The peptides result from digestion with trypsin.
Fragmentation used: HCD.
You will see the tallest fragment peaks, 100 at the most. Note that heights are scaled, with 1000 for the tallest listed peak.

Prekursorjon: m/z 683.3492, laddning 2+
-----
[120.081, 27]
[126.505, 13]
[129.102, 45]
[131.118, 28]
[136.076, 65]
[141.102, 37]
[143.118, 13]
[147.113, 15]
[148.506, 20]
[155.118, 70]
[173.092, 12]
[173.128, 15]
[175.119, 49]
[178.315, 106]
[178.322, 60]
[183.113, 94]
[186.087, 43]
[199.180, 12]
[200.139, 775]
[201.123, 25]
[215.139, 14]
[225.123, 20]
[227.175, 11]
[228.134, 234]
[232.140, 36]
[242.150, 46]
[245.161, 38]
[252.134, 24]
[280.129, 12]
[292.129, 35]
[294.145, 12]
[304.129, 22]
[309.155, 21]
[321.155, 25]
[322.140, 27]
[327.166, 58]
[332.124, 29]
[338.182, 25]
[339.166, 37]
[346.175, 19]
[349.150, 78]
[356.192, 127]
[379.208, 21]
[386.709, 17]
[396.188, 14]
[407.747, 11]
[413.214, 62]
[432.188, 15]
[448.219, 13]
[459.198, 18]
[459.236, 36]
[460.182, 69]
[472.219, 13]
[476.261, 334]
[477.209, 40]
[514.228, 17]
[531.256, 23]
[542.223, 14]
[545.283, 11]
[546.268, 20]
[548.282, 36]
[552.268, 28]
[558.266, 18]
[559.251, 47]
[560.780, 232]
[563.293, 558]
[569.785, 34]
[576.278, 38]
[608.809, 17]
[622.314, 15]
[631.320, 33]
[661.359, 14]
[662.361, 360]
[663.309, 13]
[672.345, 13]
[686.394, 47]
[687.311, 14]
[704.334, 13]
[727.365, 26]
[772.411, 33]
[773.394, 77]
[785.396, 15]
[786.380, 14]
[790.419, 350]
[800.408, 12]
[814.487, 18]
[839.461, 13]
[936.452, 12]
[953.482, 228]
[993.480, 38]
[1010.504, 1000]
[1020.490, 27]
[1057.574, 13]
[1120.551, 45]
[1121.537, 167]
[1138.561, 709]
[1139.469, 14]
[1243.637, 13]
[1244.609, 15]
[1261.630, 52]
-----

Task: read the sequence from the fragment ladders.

Precursor m/z = 683.3492, charge = 2+, neutral mass = 1364.684 Da.

Start at 19.018 (water plus a proton) and follow the y series from the C-terminus:
y1 175.119: +156.101 = R
y2 232.140: +57.021 = G
y3 379.208: +147.068 = F
y4 476.261: +97.053 = P
y5 563.293: +87.032 = S
y6 662.361: +99.068 = V
y7 790.419: +128.058 = Q
y8 953.482: +163.063 = Y
y9 1010.504: +57.022 = G
y10 1138.561: +128.057 = Q
From the final y ion to the full peptide (MH+): 227.13 = perhaps A + R, or L/I + N, or Q + V (order unknown)

The b ions, taken from the N-terminus, build up from a proton (1.007):
b2 228.134: +227.127 = perhaps A + R, or L/I + N, or Q + V (order unknown)
b3 356.192: +128.058 = Q
b4 413.214: +57.022 = G
b5 576.278: +163.064 = Y
b6 704.334: +128.056 = Q

Partial sequence: [227.127 Da]QGYQVSPFGR.

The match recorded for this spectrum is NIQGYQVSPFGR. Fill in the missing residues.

227.127 Da is NI, whose residues add up to 227.127.
Calculated mass 1364.684 Da; observed 1364.684 Da.

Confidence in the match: 99%
Assignments:
175.119: y1
232.140: y2
379.208: y3
476.261: y4
563.293: y5
662.361: y6
790.419: y7
953.482: y8
1010.504: y9
1138.561: y10
569.785: y10^2
228.134: b2
356.192: b3
413.214: b4
576.278: b5
704.334: b6
459.236: y4-17
545.283: y5-18
546.268: y5-17
772.411: y7-18
773.394: y7-17
386.709: y7-18^2
936.452: y8-17
993.480: y9-17
1120.551: y10-18
1121.537: y10-17
560.780: y10-18^2
338.182: b3-18
339.166: b3-17
396.188: b4-17
558.266: b5-18
559.251: b5-17
687.311: b6-17
785.396: b7-18
786.380: b7-17
200.139: a2
548.282: a5
186.087: internal QG
242.150: internal IQ
292.129: internal YQ
349.150: internal QGY
448.219: internal GYQV
477.209: internal QGYQ
120.081: imm F
136.076: imm Y